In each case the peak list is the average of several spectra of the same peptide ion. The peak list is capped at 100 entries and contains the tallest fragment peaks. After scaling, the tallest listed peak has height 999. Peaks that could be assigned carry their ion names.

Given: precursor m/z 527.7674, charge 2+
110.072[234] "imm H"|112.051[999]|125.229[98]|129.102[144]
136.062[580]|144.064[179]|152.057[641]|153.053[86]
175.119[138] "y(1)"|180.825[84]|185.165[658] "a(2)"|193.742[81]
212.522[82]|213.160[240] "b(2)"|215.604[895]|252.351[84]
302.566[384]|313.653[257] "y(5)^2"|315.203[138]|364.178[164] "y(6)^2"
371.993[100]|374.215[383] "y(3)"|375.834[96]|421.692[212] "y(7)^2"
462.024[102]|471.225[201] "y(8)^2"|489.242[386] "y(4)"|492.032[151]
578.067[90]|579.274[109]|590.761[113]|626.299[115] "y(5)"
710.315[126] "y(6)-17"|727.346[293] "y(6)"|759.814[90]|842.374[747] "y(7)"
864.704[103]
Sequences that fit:
#1 LVDTHDAQR (0.99)
Molecular formula: C43H71N15O16; Theoretical neutral mass: 1053.5203 Da; Share of listed intensity explained: 43%; Bond coverage: 7 of 8; Order not shown by the fragments: A7-Q8

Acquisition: The specimen is from Escherichia coli. Precursors were fragmented using HCD.